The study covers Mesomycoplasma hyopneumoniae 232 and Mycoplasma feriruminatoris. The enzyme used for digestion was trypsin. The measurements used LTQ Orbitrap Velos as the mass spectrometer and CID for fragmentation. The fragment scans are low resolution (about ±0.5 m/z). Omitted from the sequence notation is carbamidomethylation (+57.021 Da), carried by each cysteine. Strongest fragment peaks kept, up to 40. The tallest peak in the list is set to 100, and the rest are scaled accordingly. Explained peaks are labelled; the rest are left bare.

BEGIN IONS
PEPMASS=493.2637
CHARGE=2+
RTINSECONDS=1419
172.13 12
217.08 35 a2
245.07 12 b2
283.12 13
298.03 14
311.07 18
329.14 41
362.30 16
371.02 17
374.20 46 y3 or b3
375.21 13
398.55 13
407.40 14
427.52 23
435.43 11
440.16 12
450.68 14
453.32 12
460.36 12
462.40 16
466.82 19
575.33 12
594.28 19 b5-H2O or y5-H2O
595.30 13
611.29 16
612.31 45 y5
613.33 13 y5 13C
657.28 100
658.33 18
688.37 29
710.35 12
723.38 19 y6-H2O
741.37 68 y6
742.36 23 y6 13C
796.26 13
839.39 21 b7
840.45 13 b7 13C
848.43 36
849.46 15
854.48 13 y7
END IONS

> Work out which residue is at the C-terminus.
Lysine, i.e. K.

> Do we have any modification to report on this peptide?
No reportable modification.

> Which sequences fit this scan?
MIEHTLNK - high, 98%

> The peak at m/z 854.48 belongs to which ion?
m/z 854.48 = y7; the last 7 residues (IEHTLNK), charge 1+.

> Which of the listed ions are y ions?
y5, y6 and y7.